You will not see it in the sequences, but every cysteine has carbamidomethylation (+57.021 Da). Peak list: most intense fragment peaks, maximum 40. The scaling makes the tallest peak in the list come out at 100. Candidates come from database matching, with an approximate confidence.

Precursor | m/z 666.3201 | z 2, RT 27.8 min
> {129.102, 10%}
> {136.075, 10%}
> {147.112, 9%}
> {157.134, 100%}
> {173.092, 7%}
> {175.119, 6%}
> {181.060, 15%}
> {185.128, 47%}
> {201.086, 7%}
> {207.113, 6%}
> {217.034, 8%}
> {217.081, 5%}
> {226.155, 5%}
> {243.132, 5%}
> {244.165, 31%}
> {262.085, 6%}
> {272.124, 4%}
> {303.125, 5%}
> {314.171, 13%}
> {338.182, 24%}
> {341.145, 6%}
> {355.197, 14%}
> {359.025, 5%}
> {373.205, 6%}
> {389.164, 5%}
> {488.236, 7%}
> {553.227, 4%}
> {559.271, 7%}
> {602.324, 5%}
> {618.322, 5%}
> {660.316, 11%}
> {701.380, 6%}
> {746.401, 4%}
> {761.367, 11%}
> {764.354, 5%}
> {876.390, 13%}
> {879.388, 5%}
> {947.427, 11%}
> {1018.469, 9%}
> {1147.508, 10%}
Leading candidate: AIEAADTTADEPK - 99%
Precursor mass error: +0.3 ppm
Share of listed intensity explained: 73%
Bond coverage: 11 of 12
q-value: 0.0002
Protein's organism: Aspergillus fumigatus
Precursor neutral mass: 1330.626 Da
Order taken from the database: A1-I2
Fragment matches:
> {129.102, 10%} (y1-18)
> {136.075, 10%} (?)
> {147.112, 9%} (y1)
> {157.134, 100%} (a2)
> {173.092, 7%} (internal TA)
> {175.119, 6%} (?)
> {181.060, 15%} (?)
> {185.128, 47%} (b2)
> {201.086, 7%} (internal EA)
> {207.113, 6%} (?)
> {217.034, 8%} (?)
> {217.081, 5%} (internal DT)
> {226.155, 5%} (y2-18)
> {243.132, 5%} (internal IE)
> {244.165, 31%} (y2)
> {262.085, 6%} (?)
> {272.124, 4%} (internal EAA)
> {303.125, 5%} (?)
> {314.171, 13%} (b3)
> {338.182, 24%} (?)
> {341.145, 6%} (?)
> {355.197, 14%} (y3-18)
> {359.025, 5%} (?)
> {373.205, 6%} (y3)
> {389.164, 5%} (internal ADTT)
> {488.236, 7%} (y4)
> {553.227, 4%} (?)
> {559.271, 7%} (y5)
> {602.324, 5%} (?)
> {618.322, 5%} (?)
> {660.316, 11%} (y6)
> {701.380, 6%} (?)
> {746.401, 4%} (?)
> {761.367, 11%} (y7)
> {764.354, 5%} (?)
> {876.390, 13%} (y8)
> {879.388, 5%} (?)
> {947.427, 11%} (y9)
> {1018.469, 9%} (y10)
> {1147.508, 10%} (y11)

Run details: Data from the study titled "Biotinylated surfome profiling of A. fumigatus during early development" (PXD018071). Species sampled: Aspergillus fumigatus CEA10. Sample conditions: strain: CEA10; extract: SDS buffer extract. Digestion protease: trypsin. What were the spectra measured on? Q Exactive HF.